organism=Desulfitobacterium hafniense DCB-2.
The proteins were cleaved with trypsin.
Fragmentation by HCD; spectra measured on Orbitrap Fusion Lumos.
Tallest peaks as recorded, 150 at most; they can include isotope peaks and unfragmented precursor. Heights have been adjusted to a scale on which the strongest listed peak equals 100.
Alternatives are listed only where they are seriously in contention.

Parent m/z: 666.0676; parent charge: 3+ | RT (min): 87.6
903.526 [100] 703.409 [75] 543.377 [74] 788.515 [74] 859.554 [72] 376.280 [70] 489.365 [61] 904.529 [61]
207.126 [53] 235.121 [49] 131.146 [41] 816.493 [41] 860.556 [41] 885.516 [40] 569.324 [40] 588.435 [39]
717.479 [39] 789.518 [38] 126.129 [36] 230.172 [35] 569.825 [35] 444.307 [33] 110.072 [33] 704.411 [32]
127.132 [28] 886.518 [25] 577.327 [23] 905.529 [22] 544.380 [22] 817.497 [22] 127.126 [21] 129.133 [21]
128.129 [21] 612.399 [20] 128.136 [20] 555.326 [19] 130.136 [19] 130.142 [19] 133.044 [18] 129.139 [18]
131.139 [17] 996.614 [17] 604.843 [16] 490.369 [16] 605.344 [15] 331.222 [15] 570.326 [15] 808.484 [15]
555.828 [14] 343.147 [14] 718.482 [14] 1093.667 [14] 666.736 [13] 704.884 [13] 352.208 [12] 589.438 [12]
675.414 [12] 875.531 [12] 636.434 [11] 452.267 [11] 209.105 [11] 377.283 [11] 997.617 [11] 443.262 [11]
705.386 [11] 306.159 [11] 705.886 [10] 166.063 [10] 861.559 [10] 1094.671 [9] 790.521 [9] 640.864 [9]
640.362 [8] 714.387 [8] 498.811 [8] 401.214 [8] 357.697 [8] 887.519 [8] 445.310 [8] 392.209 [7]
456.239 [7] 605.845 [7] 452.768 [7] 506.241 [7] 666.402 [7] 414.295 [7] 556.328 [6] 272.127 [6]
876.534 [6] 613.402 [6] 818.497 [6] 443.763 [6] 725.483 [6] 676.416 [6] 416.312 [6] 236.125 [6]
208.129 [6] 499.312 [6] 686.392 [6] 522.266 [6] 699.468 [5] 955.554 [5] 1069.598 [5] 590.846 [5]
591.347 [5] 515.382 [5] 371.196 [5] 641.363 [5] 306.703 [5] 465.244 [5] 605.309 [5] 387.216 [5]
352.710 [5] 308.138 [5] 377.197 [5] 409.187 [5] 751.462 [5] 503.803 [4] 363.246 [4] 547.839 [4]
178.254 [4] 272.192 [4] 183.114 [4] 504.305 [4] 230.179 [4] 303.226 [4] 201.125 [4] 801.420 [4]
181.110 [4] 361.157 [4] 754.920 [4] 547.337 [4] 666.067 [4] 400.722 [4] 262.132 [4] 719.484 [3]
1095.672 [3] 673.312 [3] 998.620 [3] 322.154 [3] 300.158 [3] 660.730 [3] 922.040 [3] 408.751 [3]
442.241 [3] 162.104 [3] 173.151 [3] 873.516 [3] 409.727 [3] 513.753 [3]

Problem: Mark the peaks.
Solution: y(1) = 376.280, y(2) = 489.365, y(3) = 588.435, y(4) = 717.479, y(5) = 788.515, y(6) = 859.554, y(7) = 996.614, y(7)²⁺ = 498.811, y(8) = 1093.667, y(8)²⁺ = 547.337, b(1) = 331.222, b(2) = 444.307, b(3) = 543.377, b(4) = 703.409, b(5) = 816.493, b(6) = 903.526, b(8)²⁺ = 569.324, b(9)²⁺ = 604.843, b(10)²⁺ = 640.362, b(11)²⁺ = 704.884, y(4)-H2O = 699.468, b(6)-H2O = 885.516, a(1) = 303.226, a(2) = 416.312, a(3) = 515.382, a(4) = 675.414, a(6) = 875.531, precursor³⁺ = 666.067, HA-CO internal = 181.110, LS-H2O internal = 183.114, LS internal = 201.125, PH-CO internal = 207.126, HA internal = 209.105, PH internal = 235.121, AAE internal = 272.127, AEV internal = 300.158, PHA internal = 306.159, SPH internal = 322.154, C[Carbamidomethyl]LS-H2O internal = 343.147, C[Carbamidomethyl]LS internal = 361.157, AAEV internal = 371.196, PHAA internal = 377.197, HAAE internal = 409.187, PHAAE internal = 506.241, PHAAEV internal = 605.309, imm(H) = 110.072, imm(C(cam)) = 133.044, cleaved tag = 230.172, tag reporter = 126.129, tag reporter = 127.126, tag reporter = 127.132, tag reporter = 128.129, tag reporter = 128.136, tag reporter = 129.133, tag reporter = 129.139, tag reporter = 130.136, tag reporter = 130.142, tag reporter = 131.139, tag reporter = 131.146, PH-CO internal 13C = 208.129, PH internal 13C = 236.125, y(1) 13C = 377.283, b(2) 13C = 445.310, y(2) 13C = 490.369, y(7)²⁺ 13C = 499.312, b(3) 13C = 544.380, y(8)²⁺ 13C = 547.839, b(8)²⁺ 13C = 569.825, b(8)²⁺ 13C2 = 570.326, y(3) 13C = 589.438, b(9)²⁺ 13C = 605.344, b(9)²⁺ 13C2 = 605.845, b(10)²⁺ 13C = 640.864, b(10)²⁺ 13C2 = 641.363, precursor³⁺ 13C = 666.402, precursor³⁺ 13C2 = 666.736, a(4) 13C = 676.416, b(4) 13C = 704.411, b(11)²⁺ 13C = 705.386, b(11)²⁺ 13C2 = 705.886, y(4) 13C = 718.482, y(4) 13C2 = 719.484, y(5) 13C = 789.518, y(5) 13C2 = 790.521, b(5) 13C = 817.497, b(5) 13C2 = 818.497, y(6) 13C = 860.556, y(6) 13C2 = 861.559, a(6) 13C = 876.534, b(6)-H2O 13C = 886.518, b(6)-H2O 13C2 = 887.519, b(6) 13C = 904.529, b(6) 13C2 = 905.529, y(7) 13C = 997.617, y(7) 13C2 = 998.620, y(8) 13C = 1094.671, y(8) 13C2 = 1095.672

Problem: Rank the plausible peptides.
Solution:
  [TMT6plex]-TIVC[Carbamidomethyl]LSPHAAEVIK[TMT6plex], probability 0.99

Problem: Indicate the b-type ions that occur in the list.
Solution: b1, b2, b3, b4, b5, b6, b8, b9, b10 and b11.

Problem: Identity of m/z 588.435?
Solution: m/z 588.435: y(3), the last 3 residues (VIK), charge 1+.

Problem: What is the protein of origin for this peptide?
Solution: Cysteine-rich domain-containing protein (Dhaf_2911, B8FYL1), residues 180 to 193.